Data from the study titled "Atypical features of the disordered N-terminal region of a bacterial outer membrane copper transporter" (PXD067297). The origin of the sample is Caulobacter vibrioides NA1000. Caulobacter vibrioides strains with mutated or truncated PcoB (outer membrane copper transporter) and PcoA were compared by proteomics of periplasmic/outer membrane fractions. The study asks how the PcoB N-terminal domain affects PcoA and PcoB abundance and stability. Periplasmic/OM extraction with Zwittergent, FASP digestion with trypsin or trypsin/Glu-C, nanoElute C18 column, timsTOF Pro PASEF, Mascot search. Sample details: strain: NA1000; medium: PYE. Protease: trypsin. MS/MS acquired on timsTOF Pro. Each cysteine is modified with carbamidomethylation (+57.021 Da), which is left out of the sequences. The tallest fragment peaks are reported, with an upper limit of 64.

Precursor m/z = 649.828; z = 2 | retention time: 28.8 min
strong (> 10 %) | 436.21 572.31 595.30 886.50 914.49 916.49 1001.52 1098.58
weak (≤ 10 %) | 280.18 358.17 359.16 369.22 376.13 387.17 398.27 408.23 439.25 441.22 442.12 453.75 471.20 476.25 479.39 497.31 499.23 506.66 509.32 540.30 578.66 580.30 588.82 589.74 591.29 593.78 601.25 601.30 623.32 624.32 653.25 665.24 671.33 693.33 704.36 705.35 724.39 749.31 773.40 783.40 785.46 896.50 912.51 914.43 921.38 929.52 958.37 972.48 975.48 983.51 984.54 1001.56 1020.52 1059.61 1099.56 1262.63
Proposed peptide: EAPSPLLDEATR 75%
Precursor neutral mass: 1297.641 Da
Matched peaks: y8 at 914.49, y10 at 1098.58, y9 at 1001.52, y9-H2O at 983.51, y6 at 704.36, y4 at 476.25, internal-PLLD at 439.25